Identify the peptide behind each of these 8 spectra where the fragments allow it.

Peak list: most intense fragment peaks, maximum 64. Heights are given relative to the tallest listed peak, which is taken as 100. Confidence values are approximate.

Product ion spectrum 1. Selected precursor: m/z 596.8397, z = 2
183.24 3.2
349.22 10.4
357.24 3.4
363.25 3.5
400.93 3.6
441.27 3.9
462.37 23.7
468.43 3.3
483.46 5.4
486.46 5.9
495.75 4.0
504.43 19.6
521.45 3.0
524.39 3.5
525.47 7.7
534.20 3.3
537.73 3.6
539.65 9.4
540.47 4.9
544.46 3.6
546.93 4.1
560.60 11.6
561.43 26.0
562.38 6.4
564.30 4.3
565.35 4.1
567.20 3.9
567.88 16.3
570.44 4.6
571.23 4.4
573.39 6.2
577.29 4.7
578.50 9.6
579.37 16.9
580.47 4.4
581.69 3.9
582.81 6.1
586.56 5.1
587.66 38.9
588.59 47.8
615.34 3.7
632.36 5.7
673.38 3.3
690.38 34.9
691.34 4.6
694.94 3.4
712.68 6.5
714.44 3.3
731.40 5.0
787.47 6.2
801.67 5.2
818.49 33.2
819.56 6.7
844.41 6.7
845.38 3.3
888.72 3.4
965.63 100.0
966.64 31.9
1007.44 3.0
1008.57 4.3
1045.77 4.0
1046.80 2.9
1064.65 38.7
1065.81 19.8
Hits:
#1 KVFQEVISSR [0.99]
Assigned peaks: y3 349.22; b3-H2O 357.24; y4 462.37; b4-NH3 486.46; y5-NH3 544.46; y5 561.43; y5 iso1 562.38; p-H2O^2 587.66; b5-NH3 615.34; b5 632.36; y6-NH3 673.38; y6 690.38; y6 iso1 691.34; b6-NH3 714.44; b6 731.40; y7 818.49; y7 iso1 819.56; y8 965.63; y8 iso1 966.64; y9 1064.65; y9 iso1 1065.81

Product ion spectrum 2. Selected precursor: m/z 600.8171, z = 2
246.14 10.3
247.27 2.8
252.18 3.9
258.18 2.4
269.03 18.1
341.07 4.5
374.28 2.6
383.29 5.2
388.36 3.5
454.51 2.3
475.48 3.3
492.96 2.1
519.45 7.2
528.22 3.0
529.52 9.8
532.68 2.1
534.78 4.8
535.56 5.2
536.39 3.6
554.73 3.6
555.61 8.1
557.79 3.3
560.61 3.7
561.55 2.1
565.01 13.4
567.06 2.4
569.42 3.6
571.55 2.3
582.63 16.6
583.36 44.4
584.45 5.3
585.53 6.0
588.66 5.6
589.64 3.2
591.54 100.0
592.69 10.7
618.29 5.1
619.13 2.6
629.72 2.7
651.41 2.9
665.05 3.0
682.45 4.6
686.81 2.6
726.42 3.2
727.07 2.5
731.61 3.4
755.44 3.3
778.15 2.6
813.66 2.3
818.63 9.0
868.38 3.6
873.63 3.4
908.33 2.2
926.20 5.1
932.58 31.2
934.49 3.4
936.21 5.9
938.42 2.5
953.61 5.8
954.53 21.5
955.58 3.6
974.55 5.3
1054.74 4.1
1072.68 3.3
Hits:
#1 MHNSIVMIQK [0.99]
Assigned peaks: y2-NH3 258.18; b2 269.03; b3 383.29; y3 388.36; y4 519.45; b5 583.36; b5 iso1 584.45; p-H2O^2 591.54; b6 682.45; y6 731.61; b7 813.66; y7 818.63; y8 932.58; b9 1054.74

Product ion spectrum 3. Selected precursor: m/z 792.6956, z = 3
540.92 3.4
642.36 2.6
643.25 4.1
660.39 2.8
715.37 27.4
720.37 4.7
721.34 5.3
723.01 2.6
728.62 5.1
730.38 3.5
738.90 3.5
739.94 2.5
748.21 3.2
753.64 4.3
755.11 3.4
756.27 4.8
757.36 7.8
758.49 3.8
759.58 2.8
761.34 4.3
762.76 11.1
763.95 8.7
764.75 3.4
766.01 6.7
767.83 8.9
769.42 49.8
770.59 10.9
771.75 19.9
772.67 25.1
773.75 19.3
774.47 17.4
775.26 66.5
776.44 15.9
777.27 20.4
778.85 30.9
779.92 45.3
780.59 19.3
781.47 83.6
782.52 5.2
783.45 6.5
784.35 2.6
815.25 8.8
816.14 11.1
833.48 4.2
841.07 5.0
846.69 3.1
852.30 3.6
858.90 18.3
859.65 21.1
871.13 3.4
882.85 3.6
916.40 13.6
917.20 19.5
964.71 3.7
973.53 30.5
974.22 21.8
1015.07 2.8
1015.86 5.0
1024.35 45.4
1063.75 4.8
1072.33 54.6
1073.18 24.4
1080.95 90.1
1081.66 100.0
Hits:
#1 SQNTNDSSSNNFTNAATYSKPK [0.90]
Assigned peaks: b6 660.39; y14^2 771.75; y15^2 815.25; y16^2 858.90; y17^2 916.40; y18^2 973.53; y19^2 1024.35; y20^2 1080.95

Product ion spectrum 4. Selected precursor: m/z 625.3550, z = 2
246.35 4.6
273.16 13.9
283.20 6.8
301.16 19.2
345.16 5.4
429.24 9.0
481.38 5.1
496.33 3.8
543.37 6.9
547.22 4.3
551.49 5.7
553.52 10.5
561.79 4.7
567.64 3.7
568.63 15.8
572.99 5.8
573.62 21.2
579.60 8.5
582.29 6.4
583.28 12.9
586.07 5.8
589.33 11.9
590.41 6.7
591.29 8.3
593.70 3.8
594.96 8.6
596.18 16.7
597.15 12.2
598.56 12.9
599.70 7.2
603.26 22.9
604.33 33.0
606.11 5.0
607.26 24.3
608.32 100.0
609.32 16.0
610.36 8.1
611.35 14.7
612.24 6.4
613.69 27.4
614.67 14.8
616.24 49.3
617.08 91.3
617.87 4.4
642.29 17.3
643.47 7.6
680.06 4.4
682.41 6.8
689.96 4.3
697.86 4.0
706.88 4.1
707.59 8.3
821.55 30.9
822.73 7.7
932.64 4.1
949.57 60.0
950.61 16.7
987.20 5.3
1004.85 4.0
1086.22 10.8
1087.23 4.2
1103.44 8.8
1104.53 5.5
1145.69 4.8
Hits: unidentified

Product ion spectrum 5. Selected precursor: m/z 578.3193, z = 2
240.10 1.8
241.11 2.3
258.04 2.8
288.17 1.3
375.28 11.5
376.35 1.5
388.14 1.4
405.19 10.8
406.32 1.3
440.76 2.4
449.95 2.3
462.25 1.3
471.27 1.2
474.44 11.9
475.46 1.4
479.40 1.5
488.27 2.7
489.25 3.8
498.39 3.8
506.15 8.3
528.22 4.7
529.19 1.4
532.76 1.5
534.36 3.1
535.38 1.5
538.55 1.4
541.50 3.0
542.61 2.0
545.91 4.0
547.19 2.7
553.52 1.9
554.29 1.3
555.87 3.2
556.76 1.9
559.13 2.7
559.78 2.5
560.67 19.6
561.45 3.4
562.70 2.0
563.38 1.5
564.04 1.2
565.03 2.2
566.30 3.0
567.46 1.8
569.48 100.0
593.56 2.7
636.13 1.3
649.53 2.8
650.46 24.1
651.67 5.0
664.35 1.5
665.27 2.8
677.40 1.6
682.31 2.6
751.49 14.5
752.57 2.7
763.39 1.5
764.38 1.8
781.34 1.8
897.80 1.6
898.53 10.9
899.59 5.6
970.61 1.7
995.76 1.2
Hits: not identified

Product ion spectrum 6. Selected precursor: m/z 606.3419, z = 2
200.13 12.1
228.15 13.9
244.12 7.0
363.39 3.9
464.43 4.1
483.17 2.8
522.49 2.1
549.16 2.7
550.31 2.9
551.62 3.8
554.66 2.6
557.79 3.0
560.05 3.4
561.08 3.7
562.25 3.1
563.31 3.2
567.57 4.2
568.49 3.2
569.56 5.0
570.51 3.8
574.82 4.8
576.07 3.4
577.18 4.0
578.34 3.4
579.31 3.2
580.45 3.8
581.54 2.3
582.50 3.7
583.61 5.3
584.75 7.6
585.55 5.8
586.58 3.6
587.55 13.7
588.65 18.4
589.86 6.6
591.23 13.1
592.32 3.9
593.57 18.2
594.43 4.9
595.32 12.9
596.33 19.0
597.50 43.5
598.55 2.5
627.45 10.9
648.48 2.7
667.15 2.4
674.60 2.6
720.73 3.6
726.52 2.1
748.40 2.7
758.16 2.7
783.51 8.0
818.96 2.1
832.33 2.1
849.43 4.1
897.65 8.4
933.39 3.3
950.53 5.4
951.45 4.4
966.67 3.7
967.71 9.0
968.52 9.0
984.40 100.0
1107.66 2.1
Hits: not identified

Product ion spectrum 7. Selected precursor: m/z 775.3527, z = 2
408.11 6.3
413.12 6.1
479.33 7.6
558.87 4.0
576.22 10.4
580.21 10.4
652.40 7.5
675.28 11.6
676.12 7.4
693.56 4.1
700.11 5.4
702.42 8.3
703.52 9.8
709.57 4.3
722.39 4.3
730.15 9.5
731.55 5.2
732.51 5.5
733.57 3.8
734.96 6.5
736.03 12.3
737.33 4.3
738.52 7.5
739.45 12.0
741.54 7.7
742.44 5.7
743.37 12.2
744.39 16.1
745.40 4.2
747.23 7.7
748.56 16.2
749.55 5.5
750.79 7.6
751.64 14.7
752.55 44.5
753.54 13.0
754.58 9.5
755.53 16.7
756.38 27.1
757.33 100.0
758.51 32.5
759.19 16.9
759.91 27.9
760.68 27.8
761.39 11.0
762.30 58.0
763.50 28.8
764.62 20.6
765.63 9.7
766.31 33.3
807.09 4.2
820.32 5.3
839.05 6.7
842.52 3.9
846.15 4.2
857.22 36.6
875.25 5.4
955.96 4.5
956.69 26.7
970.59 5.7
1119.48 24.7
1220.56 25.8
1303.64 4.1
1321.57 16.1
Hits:
#1 NNTTYVNYTATC(+57.02)K [0.99]
Assigned peaks: y3 408.11; b4-H2O 413.12; y4 479.33; b5-H2O 576.22; y5 580.21; b6-H2O 675.28; y6 743.37; p-H2O^2 766.31; y7 857.22; y9 1119.48; y10 1220.56; y11-H2O 1303.64; y11 1321.57

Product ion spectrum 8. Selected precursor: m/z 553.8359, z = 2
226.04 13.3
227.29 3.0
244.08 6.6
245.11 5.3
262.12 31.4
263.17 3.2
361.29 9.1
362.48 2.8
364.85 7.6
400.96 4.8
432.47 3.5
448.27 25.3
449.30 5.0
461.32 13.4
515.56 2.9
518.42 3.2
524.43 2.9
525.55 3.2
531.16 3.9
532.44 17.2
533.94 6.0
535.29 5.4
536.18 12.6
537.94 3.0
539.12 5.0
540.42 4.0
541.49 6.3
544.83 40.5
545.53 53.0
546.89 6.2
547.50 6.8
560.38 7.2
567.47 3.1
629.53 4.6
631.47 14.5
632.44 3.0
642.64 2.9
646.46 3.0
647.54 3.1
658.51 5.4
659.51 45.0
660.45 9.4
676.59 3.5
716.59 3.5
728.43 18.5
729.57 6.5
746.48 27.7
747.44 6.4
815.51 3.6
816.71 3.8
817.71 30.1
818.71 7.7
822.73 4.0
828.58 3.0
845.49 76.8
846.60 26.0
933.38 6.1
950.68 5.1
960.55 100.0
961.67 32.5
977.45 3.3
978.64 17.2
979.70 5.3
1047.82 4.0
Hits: not identified

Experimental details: Organism of origin: Saccharomyces cerevisiae. The study seeks yeast proteins whose older copies are preferentially retained by mother cells at division, which may contribute to replicative aging. Virgin G1 cells were grown through one synchronized cycle while newly synthesized proteins were labelled with stable-isotope amino acids; mother and daughter cells were then separated and their proteomes analysed in three datasets, each fractionated. Virgin G1 cells cell-surface biotinylated, one synchronized cycle with stable-isotope amino acid labelling of new proteins; mothers and daughters separated; proteins fractionated (24 fractions) and analysed by LC-MS/MS on LTQ Orbitrap. Protein cleavage by trypsin. Instrument used: LTQ Orbitrap. Expect fragment mass errors of up to 0.5 m/z.